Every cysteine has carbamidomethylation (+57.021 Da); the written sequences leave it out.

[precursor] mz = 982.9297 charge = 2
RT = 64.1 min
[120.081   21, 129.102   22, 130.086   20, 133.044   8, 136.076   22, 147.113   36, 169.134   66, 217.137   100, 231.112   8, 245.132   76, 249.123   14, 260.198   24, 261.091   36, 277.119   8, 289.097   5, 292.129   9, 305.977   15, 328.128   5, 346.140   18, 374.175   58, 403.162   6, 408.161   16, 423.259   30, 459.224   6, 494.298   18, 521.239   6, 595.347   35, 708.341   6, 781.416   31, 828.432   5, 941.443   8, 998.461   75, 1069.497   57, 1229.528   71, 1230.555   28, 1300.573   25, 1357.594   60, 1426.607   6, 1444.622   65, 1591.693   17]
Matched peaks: 147.113 is y_1, 260.198 is y_2, 423.259 is y_3, 494.298 is y_4, 595.347 is y_5, 781.416 is y_7, 941.443 is y_8, 998.461 is y_9, 1069.497 is y_10, 1229.528 is y_11, 1300.573 is y_12, 1357.594 is y_13, 1444.622 is y_14, 1591.693 is y_15, 245.132 is b_2, 374.175 is b_3, 521.239 is b_4, 129.102 is y_1-H2O, 130.086 is y_1-NH3, 1426.607 is y_14-H2O, 217.137 is a_2, 249.123 is int EF-CO, 261.091 is int ME, 277.119 is int EF, 289.097 is int GAC, 292.129 is int FSG, 408.161 is int MEF, 120.081 is immonium F, 133.044 is immonium C(cam), 136.076 is immonium Y
Proposed sequence: LMEFSGACAGCGETAYIK
Confidence: 99%
Alternative assignments: none in contention
Molecular formula: C83H129N21O28S3; Calculated mass: 1963.8478 Da; Intensity explained: 86%; Protein's organism: Clostridioides difficile; Precursor neutral mass: 1963.845 Da; Stretches of unproven order: L1-M2, G12-E13

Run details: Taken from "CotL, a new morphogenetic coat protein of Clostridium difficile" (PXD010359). Sample species: Clostridioides difficile 630. The study characterises CotL, a spore coat protein of Clostridioides difficile needed for assembly of the spore coat and exosporium. Shotgun proteomics of purified spores was used to identify spore proteins. Only one run, from strain 630 spores, is deposited here. Recorded for this sample: strain: 630; material: spores; extract: total spore proteins, urea 8 M. Proteins were subjected to digestion with trypsin. Fragment spectra were generated by HCD and measured on Q Exactive HF.